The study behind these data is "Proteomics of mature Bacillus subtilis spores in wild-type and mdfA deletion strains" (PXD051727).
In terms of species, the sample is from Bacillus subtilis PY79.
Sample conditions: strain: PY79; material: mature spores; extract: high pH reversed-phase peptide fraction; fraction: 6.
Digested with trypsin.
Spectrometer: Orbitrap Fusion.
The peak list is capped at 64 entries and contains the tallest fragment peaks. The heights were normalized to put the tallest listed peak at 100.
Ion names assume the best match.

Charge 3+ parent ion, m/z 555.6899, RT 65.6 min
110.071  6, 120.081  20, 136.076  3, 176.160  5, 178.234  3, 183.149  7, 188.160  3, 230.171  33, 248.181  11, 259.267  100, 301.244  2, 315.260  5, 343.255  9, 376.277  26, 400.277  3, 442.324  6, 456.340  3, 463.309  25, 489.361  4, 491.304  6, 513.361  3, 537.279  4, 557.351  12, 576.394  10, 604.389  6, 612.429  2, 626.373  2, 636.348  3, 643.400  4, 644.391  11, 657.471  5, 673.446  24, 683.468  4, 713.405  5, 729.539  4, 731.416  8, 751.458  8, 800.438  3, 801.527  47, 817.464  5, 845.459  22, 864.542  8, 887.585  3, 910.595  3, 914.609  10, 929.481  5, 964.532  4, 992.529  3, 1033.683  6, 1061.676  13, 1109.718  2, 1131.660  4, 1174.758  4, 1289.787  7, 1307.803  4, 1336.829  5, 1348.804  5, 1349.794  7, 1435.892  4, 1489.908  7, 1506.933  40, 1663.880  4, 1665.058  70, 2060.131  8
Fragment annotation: [(120.081, "immonium F"), (230.171, "cleaved tag"), (301.244, "a1"), (376.277, "y1"), (491.304, "y2"), (604.389, "y3"), (751.458, "y4"), (801.527, "b3"), (864.542, "y5"), (914.609, "b4"), (1033.683, "a5"), (1061.676, "b5"), (1174.758, "b6"), (1289.787, "b7"), (1336.829, "y7"), (1665.058, "p")]
Suggested sequence: (+229.16)-VK(+229.16)DIFIDK(+229.16), probability 0.99
Calculated monoisotopic mass: 1664.0481 Da
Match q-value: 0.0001
Species: Bacillus subtilis
Stretches of unproven order: K2-D3
Another precursor seems to contribute: (+229.16)-IVDSSNFPISK(+229.16) [z=3] - b2 442.324, y2 463.309, b3 557.351, y3 576.394, y4 673.446, b5 731.416, b6 845.459, b7 992.529